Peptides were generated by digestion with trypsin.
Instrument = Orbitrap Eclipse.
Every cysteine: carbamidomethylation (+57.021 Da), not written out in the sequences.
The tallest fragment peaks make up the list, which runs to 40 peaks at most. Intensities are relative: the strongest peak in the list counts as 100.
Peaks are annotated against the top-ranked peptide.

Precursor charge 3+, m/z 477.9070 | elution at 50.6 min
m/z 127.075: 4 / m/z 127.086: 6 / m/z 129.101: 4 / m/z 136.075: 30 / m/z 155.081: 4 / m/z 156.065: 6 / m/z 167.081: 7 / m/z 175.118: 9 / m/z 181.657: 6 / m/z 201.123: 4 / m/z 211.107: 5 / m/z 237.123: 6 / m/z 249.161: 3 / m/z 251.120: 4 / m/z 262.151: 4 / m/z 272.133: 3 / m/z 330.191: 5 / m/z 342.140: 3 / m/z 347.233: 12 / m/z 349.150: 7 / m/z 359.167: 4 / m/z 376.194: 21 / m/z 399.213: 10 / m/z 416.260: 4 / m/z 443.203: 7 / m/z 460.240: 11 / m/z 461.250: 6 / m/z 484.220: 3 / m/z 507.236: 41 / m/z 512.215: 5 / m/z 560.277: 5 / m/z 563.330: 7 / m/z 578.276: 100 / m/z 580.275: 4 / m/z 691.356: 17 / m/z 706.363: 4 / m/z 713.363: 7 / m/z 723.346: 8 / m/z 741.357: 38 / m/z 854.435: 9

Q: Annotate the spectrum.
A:
y1 +R	175.118
y2 +S	262.151
y3 +N	376.194
y4 +M	507.236
y5 +A	578.276
y6 +I	691.356
b7	741.357
b8 +I	854.435
y3-NH3	359.167
b6-H2O	560.277
b7-H2O	723.346
a7	713.363
internal-YGGA	349.150
immonium Y	136.075

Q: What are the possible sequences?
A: KTYGGAYIAMNSR
How sure: almost certain
Lower-ranked matches: nothing close

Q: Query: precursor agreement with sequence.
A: The expected m/z is 477.9065, making the error +1.1 ppm.